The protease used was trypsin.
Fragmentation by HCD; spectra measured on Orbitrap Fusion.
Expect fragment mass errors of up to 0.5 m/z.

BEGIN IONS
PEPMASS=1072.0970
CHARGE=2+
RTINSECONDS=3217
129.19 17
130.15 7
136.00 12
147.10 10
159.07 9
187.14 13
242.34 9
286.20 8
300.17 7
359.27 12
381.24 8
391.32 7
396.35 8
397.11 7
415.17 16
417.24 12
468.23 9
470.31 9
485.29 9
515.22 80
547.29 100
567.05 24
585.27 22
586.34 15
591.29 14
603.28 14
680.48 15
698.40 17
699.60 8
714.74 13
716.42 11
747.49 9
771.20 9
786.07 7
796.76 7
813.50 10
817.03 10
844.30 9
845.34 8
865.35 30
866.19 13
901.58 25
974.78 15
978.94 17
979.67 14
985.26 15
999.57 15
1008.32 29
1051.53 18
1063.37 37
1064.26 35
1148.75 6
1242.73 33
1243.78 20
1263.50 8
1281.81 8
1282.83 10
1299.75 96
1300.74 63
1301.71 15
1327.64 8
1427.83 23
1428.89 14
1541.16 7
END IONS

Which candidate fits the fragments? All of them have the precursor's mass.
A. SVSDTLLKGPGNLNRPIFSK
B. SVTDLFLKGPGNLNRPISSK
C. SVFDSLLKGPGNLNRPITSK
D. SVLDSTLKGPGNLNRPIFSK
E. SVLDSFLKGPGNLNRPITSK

Result: D, SVLDSTLKGPGNLNRPIFSK.

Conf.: 0.99
Peak identities: 147.10 = y1, 381.24 = y3, 591.29 = y5, 747.49 = y6, 1242.73 = y11, 1299.75 = y12, 1427.83 = y13, 771.20 = y14²⁺, 187.14 = b2, 300.17 = b3, 415.17 = b4, 603.28 = b6, 716.42 = b7, 901.58 = b9, 1282.83 = b13, 129.19 = y1-H2O, 1281.81 = y12-H2O, 485.29 = b5-NH3, 585.27 = b6-H2O, 698.40 = b7-H2O, 159.07 = a2, 1063.37 = prec-H2O²⁺, 1243.78 = y11+i, 1300.74 = y12+i, 1428.89 = y13+i